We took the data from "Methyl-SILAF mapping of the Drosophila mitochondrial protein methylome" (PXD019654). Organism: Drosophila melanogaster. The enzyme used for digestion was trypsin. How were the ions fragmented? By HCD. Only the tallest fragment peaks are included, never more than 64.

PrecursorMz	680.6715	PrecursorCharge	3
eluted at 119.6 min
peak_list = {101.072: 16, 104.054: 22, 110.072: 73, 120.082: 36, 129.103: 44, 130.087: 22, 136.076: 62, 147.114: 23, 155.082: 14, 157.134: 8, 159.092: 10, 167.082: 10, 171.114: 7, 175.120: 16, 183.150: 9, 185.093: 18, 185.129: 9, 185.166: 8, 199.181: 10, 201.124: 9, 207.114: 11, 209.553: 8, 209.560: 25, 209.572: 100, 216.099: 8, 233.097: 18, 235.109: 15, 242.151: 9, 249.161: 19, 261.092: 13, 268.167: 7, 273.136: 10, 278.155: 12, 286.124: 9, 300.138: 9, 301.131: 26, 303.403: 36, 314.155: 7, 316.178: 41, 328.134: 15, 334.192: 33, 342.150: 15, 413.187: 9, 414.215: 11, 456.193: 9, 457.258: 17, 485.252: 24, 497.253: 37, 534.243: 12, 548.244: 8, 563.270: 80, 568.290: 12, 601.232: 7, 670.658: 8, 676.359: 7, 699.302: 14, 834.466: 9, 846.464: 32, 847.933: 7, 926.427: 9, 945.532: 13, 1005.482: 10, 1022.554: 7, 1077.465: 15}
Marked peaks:
  147.114 y1 +K
  278.155 y2 +M
  563.270 y5 +PGM
  676.359 y6 +I
  846.464 y8 +GL
  945.532 y9 +V
  328.134 b3 +C(pyrocam)AI
  456.193 b4 +Q
  548.244 b9^2+
  129.103 y1-18
  130.087 y1-17
  847.933 y15-18^2+
  1077.465 b9-18
  300.138 a3
  268.167 internal IPG
  286.124 internal PGM
  101.072 Q immonium
  104.054 M immonium
  110.072 H immonium
Candidates: {"C(pyrocam)AIQC(cam)VDKHVGLIPGMMK": "40%", "anything else": "60%"}
Observed mass: 2038.993 Da